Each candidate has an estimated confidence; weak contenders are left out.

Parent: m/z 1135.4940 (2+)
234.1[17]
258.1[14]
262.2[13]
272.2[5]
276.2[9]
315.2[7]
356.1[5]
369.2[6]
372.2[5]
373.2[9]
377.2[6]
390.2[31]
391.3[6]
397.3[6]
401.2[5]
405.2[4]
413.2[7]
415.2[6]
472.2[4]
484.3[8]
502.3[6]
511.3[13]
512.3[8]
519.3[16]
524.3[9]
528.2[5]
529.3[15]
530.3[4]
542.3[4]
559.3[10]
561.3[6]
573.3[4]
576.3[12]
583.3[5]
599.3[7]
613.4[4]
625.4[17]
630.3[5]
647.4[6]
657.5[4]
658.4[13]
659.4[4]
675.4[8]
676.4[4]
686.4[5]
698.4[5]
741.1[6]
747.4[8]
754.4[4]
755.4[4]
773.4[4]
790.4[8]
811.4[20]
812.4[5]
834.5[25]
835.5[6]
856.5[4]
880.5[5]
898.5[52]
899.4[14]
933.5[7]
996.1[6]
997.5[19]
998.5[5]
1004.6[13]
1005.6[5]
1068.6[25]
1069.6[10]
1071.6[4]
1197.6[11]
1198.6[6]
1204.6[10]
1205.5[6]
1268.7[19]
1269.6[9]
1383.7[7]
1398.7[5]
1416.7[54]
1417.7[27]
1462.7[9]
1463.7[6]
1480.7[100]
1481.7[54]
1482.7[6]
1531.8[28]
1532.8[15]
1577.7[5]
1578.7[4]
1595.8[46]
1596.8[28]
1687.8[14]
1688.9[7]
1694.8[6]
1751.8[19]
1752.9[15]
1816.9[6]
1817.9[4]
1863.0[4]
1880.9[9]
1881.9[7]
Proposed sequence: NFQEGVDPDAEAVSGETM(+15.99)TEK
Confidence: 99%
Not ruled out: none
Calculated mass: 2268.9692 Da
Precursor error: +1.9 ppm
Share of listed intensity explained: 65%
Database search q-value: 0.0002
Residues whose order the peaks leave open: N1-F2, E20-K21
Annotation: 276.2 [y2], 377.2 [y3], 524.3 [y4], 625.4 [y5], 754.4 [y6], 811.4 [y7], 898.5 [y8], 997.5 [y9], 1068.6 [y10], 1197.6 [y11], 599.3 [y11^2+], 1268.7 [y12], 1383.7 [y13], 1480.7 [y14], 741.1 [y14^2+], 1595.8 [y15], 1694.8 [y16], 1751.8 [y17], 1880.9 [y18], 262.2 [b2], 390.2 [b3], 519.3 [b4], 576.3 [b5], 675.4 [b6], 790.4 [b7], 258.1 [y2-18], 880.5 [y8-18], 1462.7 [y14-18], 1577.7 [y15-18], 1863.0 [y18-18], 372.2 [b3-18], 373.2 [b3-17], 502.3 [b4-17], 559.3 [b5-17], 657.5 [b6-18], 658.4 [b6-17], 773.4 [b7-17], 234.1 [a2], 647.4 [a6], 391.3 [b3 iso1], 659.4 [b6-17 iso1], 676.4 [b6 iso1], 812.4 [y7 iso1], 899.4 [y8 iso1], 998.5 [y9 iso1], 1069.6 [y10 iso1], 1198.6 [y11 iso1], 1269.6 [y12 iso1], 1481.7 [y14 iso1], 1596.8 [y15 iso1], 1752.9 [y17 iso1], 1881.9 [y18 iso1]

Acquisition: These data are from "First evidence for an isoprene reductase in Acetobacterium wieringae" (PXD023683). Experimental condition: organism: enrichment culture (Acetobacterium wieringae and Comamonas sp.); material: cells; medium: H2/bicarbonate minimal medium; treatment: no isoprene; time: 10 days. Enzyme: trypsin. Mass spectrometer Orbitrap Fusion Lumos, fragmentation HCD. The fragment scans are low resolution (about ±0.5 m/z).